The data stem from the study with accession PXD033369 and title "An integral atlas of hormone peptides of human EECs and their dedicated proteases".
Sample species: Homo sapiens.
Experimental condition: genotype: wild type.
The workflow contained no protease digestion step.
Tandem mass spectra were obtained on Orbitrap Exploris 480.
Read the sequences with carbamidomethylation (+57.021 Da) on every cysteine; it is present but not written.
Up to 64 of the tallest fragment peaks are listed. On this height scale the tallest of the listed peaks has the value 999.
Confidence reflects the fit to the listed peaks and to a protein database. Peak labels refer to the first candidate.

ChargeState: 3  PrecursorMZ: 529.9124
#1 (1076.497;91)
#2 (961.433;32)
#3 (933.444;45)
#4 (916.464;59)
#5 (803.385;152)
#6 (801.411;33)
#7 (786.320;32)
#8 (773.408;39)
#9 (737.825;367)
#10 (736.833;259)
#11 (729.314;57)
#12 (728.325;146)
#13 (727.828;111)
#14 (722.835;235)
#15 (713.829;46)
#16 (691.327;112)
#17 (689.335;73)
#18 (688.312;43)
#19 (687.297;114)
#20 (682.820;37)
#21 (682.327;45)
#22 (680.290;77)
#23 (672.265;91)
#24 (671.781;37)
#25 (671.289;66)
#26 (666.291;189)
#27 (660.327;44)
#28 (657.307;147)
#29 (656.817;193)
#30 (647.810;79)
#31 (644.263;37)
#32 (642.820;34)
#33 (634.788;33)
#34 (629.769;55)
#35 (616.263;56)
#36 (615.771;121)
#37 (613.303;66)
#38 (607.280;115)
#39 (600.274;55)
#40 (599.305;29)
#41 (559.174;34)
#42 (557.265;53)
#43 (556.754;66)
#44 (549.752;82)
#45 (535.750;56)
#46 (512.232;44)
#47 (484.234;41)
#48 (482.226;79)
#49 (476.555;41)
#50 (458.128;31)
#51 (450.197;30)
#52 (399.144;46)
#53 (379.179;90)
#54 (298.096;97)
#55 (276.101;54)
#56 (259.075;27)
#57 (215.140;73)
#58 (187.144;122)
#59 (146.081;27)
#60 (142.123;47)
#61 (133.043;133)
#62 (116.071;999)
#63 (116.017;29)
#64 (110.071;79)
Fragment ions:
- y1, 116.071
- y2, 276.101
- y6, 689.335
- y7, 803.385
- y8, 916.464
- y9, 1076.497
- y10²⁺, 607.280
- y11²⁺, 687.297
- y12²⁺, 737.825
- b2, 215.140
- b4, 512.232
- b5, 672.265
- b7²⁺, 450.197
- b9²⁺, 556.754
- b10²⁺, 613.303
- b11²⁺, 656.817
- b12²⁺, 736.833
- y12-NH3²⁺, 729.314
- b11-H2O²⁺, 647.810
- b12-H2O²⁺, 727.828
- b12-NH3²⁺, 728.325
- a2, 187.144
- a4, 484.234
- a5, 644.263
- internal-CH, 298.096
- internal-TCH, 399.144
- internal-CHC, 458.128
- internal-TCHC, 559.174
- H immonium, 110.071
- C(cam) immonium, 133.043
Peptide call: ITCHCINGRLSCP (prob. 99%)
Formula: C63H106N22O20S3
Intensity explained: 64%
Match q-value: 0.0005
Source protein: Mucin-6 (MUC6, Q6W4X9)
Position in protein: 742-754
Neutral mass: 1586.715 Da
Stretches of unproven order: G8-R9